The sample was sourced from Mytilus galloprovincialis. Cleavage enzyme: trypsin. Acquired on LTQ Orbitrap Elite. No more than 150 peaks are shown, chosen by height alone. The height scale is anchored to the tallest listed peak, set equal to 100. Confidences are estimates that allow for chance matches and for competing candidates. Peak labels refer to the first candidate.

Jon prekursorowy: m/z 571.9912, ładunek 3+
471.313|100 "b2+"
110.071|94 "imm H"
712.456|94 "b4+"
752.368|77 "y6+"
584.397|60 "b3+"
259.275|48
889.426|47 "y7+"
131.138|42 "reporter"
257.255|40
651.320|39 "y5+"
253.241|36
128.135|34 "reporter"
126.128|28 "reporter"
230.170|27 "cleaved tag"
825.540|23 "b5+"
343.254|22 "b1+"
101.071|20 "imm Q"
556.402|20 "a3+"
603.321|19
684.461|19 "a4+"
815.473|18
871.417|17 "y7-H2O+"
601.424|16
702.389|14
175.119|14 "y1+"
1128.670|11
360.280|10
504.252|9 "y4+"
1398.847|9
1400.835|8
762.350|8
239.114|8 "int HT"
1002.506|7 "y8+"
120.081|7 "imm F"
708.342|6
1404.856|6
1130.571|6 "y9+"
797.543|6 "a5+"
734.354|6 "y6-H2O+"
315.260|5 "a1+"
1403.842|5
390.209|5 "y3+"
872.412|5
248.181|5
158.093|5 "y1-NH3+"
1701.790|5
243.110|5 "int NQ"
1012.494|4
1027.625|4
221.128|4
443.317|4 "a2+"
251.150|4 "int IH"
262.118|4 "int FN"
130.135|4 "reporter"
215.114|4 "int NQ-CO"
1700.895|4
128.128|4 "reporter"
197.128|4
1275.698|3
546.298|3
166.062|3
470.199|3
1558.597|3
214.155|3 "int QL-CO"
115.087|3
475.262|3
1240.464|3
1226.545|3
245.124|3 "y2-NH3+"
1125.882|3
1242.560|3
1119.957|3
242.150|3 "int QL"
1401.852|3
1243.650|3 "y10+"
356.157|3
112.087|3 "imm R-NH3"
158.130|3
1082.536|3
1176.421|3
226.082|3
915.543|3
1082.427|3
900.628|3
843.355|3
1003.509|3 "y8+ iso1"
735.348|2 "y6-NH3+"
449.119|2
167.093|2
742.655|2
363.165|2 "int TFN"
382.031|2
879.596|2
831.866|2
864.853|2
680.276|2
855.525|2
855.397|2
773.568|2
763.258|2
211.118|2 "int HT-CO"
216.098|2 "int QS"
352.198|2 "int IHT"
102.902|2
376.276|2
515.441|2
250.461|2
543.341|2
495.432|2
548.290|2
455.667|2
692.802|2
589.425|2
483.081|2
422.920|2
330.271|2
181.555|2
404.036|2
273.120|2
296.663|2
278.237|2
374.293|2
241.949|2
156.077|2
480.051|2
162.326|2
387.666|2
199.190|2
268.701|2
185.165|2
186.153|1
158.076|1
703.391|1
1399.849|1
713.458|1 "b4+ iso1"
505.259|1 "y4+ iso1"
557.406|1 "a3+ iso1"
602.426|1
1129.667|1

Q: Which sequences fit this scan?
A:
1. [+229.1629]-LQLQIHTFNQSR 99%
Likely also present: [+229.1629]-K[+229.1629]TLVLVGASGVGR, 3+, precursor 572.37. Ions: y5+ 475.26, y6+ 546.30, y7+ 603.32, y8+ 702.39, y9+ 815.47, b4+ 900.63, y11+ 1027.63, y12+ 1128.67